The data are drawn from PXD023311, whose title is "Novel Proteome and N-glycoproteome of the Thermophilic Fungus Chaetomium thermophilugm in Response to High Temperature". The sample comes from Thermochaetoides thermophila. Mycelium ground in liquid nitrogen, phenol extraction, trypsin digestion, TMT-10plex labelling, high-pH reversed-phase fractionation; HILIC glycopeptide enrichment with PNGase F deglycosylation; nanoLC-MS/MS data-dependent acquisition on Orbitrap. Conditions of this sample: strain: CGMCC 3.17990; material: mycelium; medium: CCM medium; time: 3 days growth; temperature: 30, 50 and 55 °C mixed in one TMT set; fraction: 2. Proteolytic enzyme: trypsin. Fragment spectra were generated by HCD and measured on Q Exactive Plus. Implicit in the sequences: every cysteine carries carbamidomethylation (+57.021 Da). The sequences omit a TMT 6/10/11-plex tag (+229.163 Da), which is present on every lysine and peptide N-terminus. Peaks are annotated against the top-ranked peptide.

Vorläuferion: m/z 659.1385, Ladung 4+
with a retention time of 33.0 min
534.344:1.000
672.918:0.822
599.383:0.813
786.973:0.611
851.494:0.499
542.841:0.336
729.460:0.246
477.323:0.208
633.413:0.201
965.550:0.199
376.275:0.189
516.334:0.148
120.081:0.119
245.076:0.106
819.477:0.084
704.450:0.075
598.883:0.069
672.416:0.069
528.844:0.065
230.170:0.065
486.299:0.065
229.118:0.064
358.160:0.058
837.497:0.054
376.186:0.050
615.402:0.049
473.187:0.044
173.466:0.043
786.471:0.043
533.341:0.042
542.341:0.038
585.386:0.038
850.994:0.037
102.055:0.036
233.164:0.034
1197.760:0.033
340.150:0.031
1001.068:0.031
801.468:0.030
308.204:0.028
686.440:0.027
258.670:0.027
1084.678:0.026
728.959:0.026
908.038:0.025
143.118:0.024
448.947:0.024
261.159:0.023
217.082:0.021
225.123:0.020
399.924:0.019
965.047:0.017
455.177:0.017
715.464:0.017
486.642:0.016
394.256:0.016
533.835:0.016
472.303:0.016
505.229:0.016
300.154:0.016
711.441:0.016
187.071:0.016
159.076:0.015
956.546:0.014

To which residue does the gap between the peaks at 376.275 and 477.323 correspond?
The interval measures 101.048 and matches threonine (T), residue mass 101.048.

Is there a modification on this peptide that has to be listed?
No, nothing to report.

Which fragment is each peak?
376.275 [y1 +K], 477.323 [y2 +T], 534.344 [y3 +G], 633.413 [y4 +V], 704.450 [y5 +A], 819.477 [y6 +D], 394.256 [b3 2+ +EKA], 486.299 [b5 2+ +PS], 1084.678 [b6 +I], 542.841 [b6 2+], 1197.760 [b7 +I], 599.383 [b7 2+], 672.918 [b8 2+ +F], 729.460 [b9 2+ +I], 786.973 [b10 2+ +D], 851.494 [b11 2+ +E], 908.038 [b12 2+ +L], 965.550 [b13 2+ +D], 1001.068 [b14 2+ +A], 516.334 [y3-H2O], 258.670 [y3-H2O 2+], 615.402 [y4-H2O], 308.204 [y4-H2O 2+], 686.440 [y5-H2O], 801.468 [y6-H2O], 533.835 [b6-H2O 2+], 956.546 [b13-H2O 2+], 159.076 [int(GT)], 187.071 [int(DA)], 217.082 [int(DE-CO)], 229.118 [int(ID)], 233.164 [int(IF-CO)], 245.076 [int(DE)], 261.159 [int(IF)], 300.154 [int(LDA)], 340.150 [int(IDE-H2O)], 358.160 [int(IDE)], 376.186 [int(FID)], 473.187 [int(DELD)], 505.229 [int(FIDE)], 102.055 [imm(E)], 120.081 [imm(F)], 230.170 [cleaved tag]

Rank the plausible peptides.
1) EKAPSIIFIDELDAVGTK (98%)

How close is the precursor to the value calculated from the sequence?
Calculated m/z 659.1397 implies an error of -1.8 ppm.

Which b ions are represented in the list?
b3, b5, b6, b7, b8, b9, b10, b11, b12, b13 and b14.

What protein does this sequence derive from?
26S proteasome regulatory subunit 6A (CTHT_0034780, G0S6F9, Chaetomium thermophilum), residues 294 to 311.

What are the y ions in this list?
y1, y2, y3, y4, y5 and y6.